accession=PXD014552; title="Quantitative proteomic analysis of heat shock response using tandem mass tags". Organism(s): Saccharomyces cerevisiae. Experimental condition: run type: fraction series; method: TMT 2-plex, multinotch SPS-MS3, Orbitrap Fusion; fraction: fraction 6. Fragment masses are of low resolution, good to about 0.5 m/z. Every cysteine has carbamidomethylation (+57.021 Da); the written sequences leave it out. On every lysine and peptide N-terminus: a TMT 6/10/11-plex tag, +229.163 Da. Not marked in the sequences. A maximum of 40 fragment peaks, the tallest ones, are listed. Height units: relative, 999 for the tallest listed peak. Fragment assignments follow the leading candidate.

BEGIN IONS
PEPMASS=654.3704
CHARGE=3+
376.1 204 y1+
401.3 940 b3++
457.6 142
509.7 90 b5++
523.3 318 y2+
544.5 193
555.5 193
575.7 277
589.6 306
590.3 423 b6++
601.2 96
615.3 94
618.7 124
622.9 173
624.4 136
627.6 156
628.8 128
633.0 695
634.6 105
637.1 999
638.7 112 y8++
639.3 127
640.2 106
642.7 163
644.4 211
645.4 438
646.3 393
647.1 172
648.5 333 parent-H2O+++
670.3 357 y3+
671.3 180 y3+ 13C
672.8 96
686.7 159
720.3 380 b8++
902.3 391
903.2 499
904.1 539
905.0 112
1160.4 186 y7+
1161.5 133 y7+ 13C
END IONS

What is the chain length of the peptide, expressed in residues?
10 residues long.

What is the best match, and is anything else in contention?
KVDGCCIFFK
Conf.: very strong
Runners-up: none